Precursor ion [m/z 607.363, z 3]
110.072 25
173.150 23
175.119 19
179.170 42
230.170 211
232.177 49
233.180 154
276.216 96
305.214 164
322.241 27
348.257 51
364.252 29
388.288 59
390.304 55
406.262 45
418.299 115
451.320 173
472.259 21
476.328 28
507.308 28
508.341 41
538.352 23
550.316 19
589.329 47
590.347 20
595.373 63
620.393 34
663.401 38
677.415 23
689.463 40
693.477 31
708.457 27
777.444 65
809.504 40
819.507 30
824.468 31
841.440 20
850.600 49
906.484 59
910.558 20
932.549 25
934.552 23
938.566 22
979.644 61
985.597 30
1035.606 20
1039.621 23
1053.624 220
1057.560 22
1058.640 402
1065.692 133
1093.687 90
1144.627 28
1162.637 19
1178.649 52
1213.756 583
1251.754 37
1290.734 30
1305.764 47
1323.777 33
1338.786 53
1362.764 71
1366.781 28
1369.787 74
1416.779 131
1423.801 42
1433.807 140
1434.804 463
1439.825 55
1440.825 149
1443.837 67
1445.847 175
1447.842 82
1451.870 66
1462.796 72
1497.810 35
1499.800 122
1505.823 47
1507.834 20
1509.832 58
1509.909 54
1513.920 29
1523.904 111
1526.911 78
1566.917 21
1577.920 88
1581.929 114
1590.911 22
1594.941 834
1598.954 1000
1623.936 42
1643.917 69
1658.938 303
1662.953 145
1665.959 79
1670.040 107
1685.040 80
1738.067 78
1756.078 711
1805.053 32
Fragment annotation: y1+ 451.320, y4+ 841.440, b1+ 418.299, b2+ 850.600, b3+ 979.644, b4+ 1093.687, y3-CH4SO+ 663.401, y4-CH4SO+ 777.444, y5-CH4SO+ 906.484, y6-CH4SO+ 1338.786, b6-CH4SO+ 1305.764, a1+ 390.304, a4+ 1065.692, cleaved tag 305.214
Peptide candidates:
#1 (tmtpro)-LK(tmtpro)ENM(ox)EK(tmtpro), probability 85%
Backbone bonds with an ion: 5 of 6 | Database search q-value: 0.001 | Source protein: Unconventional myosin-XVIIIa-like (LOC103067365, A0A9F2WHY3) | Location: 402-408 | Measured neutral mass: 1819.067 Da | Residues the ladder does not order: M5-E6

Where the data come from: Sample from Python bivittatus. Experimental condition: material: heart ventricle tissue; mixed: pooled feeding timepoints (TMT multiplex). The proteins were cleaved with trypsin. Instrument | Q Exactive HF-X. Fragment peaks have been charge-reduced to 1+ wherever their charge could be determined.